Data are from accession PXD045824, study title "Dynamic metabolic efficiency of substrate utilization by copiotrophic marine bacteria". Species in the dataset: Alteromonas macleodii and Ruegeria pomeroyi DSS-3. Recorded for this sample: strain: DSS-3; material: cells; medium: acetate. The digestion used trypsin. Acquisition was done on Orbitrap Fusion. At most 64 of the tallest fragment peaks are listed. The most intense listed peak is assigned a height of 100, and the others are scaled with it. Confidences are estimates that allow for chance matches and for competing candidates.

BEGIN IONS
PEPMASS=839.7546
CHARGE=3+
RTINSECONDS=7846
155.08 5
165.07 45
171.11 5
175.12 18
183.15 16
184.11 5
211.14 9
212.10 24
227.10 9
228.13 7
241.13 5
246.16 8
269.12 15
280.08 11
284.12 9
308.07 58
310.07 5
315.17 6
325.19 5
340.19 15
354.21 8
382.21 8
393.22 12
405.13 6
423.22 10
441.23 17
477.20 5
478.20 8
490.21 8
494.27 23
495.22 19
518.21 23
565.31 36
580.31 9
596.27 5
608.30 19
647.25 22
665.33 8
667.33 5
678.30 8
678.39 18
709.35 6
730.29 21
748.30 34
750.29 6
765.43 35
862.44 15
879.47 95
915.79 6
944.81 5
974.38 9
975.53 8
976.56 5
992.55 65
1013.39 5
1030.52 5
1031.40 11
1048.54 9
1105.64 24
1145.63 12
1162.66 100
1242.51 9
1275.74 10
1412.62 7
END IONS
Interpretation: M[+15.9949]C[+57.0215]PIETPEGPNIGLINSLATFAR
Conf.: very strong
Competing matches: none
PTMs: oxidation on M1 and carbamidomethylation on C2; Formula: C109H177N29O35S2; Calculated mass: 2516.2403 Da; From protein: DNA-directed RNA polymerase subunit beta (rpoB, Q5LMQ5); Position in protein: 578-600; Taxon: Ruegeria pomeroyi; Precursor neutral mass: 2516.242 Da; Order not shown by the fragments: M1-C2, P7-N11
Marked peaks:
  1162.66 y11
  879.47 y8
  992.55 y9
  308.07 b2
  565.31 y5
  765.43 y7
  748.30 b6
  212.10 PN internal
  1105.64 y10
  518.21 b4
  494.27 y4
  647.25 b5
  730.29 b6-H2O
  608.30 PEGPNI internal
  495.22 PEGPN internal
  175.12 y1
  678.39 y6
  441.23 PIET internal
  183.15 PI-CO internal
  269.12 GPN internal
  340.19 PIE internal
  862.44 y8-NH3
  393.22 y3
  1145.63 y11-NH3
  280.08 a2
  1275.74 y12
  1242.51 b11
  211.14 PI internal
  227.10 PE internal
  284.12 PEG internal
  490.21 a4
  382.21 GPNI internal
  246.16 y2
  975.53 y9-NH3
  228.13 NI internal
  1412.62 b13
  315.17 INS internal
  405.13 b3
  184.11 PN-CO internal
  667.33 PIETPE internal
  155.08 GP internal
  325.19 PNI internal
  171.11 IG internal